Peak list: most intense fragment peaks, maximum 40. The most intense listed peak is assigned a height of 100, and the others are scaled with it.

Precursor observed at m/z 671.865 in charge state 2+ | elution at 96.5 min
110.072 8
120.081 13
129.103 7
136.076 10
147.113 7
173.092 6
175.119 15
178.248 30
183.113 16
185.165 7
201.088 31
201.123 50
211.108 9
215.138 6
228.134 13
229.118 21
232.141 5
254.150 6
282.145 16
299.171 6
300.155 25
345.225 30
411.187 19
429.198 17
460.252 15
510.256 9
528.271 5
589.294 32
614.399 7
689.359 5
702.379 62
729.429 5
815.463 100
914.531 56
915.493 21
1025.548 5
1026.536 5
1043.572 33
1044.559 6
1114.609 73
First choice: EVAEVLLEDLGR
ID confidence: secure, 99%
Modified residues: none | Formula: C58H99N15O21 | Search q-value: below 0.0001 | Observed mass: 1341.715 Da
Fragment matches: 175.12 y1, 232.14 y2, 345.23 y3, 460.25 y4, 589.29 y5, 702.38 y6, 815.46 y7, 914.53 y8, 1043.57 y9, 1114.61 y10, 229.12 b2, 300.16 b3, 429.20 b4, 528.27 b5, 211.11 b2-H2O, 282.15 b3-H2O, 411.19 b4-H2O, 510.26 b5-H2O, 201.12 a2, 173.09 internal AE-CO, 201.09 internal AE

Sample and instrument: The sample material stems from Moorella thermoacetica ATCC 39073. Sample conditions: strain: ATCC 39073. enzyme=trypsin. The spectra come from Orbitrap Fusion Lumos, and fragmentation was by HCD.